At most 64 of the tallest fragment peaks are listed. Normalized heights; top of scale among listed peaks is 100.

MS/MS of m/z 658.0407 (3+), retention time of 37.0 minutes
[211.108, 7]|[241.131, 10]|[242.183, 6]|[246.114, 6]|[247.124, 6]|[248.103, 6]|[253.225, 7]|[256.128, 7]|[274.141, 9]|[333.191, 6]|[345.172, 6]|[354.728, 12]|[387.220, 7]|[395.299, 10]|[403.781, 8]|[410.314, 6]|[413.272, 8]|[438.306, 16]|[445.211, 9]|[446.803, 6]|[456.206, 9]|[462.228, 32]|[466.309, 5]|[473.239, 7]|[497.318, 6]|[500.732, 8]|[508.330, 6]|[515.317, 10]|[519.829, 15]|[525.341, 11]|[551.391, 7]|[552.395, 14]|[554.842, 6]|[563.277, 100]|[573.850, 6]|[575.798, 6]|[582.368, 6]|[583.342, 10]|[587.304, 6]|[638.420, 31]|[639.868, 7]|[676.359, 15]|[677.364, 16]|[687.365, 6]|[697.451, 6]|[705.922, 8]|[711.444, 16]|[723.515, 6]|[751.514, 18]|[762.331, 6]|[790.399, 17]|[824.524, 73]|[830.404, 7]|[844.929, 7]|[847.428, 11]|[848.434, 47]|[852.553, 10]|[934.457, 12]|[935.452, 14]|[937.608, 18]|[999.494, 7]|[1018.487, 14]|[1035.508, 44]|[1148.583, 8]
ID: SVSLKPVLITSGNLTEASR
Confidence: near certain
Modifications: none
Calculated monoisotopic mass: 1971.1001 Da
Mass error: +0.1 ppm
Protein's organism: Caulobacter vibrioides
Observed mass: 1971.100 Da
Order taken from the database: S1-S3, P6-V7, A17-R19
Marked peaks: [(256.128, "b3-H2O"), (274.141, "b3"), (333.191, "y3"), (387.220, "b4"), (438.306, "LKPV internal"), (445.211, "y4-NH3"), (462.228, "y4"), (515.317, "b5"), (519.829, "b10^2"), (554.842, "b11-NH3^2"), (563.277, "y5"), (583.342, "b12-NH3^2"), (639.868, "b13-H2O^2"), (676.359, "y6"), (711.444, "b7"), (790.399, "y7"), (824.524, "b8"), (830.404, "y8-NH3"), (847.428, "y8"), (934.457, "y9"), (937.608, "b9"), (1018.487, "y10-NH3"), (1035.508, "y10"), (1148.583, "y11")]

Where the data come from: The sample is from Caulobacter vibrioides NA1000. Proteins were subjected to digestion with trypsin. Acquisition was done on timsTOF Pro.